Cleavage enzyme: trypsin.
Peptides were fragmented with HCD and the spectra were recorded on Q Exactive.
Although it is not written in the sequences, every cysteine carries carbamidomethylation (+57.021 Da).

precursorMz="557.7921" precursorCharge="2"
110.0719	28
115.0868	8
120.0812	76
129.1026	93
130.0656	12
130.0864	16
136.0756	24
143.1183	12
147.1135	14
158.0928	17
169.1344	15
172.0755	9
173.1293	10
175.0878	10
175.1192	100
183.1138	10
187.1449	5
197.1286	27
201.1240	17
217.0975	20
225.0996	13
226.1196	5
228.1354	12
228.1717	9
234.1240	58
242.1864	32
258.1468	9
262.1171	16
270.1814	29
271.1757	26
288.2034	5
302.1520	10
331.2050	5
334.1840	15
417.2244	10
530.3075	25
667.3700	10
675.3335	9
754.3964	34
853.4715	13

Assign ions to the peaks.
y1 at 175.1192; y3 at 417.2244; y4 at 530.3075; y5 at 667.3700; y5(2+) at 334.1840; y6 at 754.3964; y7 at 853.4715; b2 at 262.1171; y1-NH3 at 158.0928; a2 at 234.1240; internal SH at 225.0996; internal LN at 228.1354; imm H at 110.0719; imm F at 120.0812

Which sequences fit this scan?
NFVSHLNQR 99%